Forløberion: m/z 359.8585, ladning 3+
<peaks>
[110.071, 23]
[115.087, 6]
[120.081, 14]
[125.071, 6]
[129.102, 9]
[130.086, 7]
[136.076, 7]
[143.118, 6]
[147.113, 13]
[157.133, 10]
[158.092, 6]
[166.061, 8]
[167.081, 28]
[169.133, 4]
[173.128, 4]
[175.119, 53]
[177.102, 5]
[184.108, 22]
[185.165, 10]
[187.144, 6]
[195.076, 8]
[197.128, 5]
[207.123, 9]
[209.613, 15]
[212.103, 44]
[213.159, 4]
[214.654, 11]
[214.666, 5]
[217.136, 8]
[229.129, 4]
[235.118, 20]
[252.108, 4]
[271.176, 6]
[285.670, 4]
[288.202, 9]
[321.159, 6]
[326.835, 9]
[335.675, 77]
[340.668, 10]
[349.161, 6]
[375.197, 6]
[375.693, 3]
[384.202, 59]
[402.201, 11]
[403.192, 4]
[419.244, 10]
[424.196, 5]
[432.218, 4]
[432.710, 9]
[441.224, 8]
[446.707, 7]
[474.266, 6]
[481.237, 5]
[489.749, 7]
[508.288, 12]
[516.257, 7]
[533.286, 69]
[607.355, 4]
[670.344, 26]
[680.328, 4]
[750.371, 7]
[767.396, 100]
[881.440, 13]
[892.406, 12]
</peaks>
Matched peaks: 110.07 -> H immonium, 158.09 -> y1-NH3, 169.13 -> a2, 175.12 -> y1, 184.11 -> int(PN-CO), 197.13 -> b2, 207.12 -> int(PH-CO), 212.10 -> int(PN), 235.12 -> int(PH), 252.11 -> int(HN), 271.18 -> y2-NH3, 288.20 -> y2, 321.16 -> b6-H2O²⁺, 326.84 -> y8³⁺, 335.68 -> y5²⁺, 349.16 -> int(NPH), 375.69 -> y6-NH3²⁺, 384.20 -> y6²⁺, 419.24 -> y3, 432.71 -> y7-NH3²⁺, 441.22 -> y7²⁺, 481.24 -> y8-NH3²⁺, 489.75 -> y8²⁺, 516.26 -> y4-NH3, 533.29 -> y4, 670.34 -> y5, 750.37 -> y6-NH3, 767.40 -> y6, 881.44 -> y7
Hits:
* VPNPHNMIR (99%)
Modifications: none
Chemical formula: C46H76N16O12S
Explained intensity: 69%
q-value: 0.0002
Precursor neutral mass: 1076.554 Da

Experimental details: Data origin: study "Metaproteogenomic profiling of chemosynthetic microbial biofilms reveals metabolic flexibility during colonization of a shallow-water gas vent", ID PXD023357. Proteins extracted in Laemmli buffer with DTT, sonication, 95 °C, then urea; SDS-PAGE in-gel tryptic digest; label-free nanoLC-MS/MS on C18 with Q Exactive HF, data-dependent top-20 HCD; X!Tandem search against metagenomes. The enzyme used for digestion was trypsin.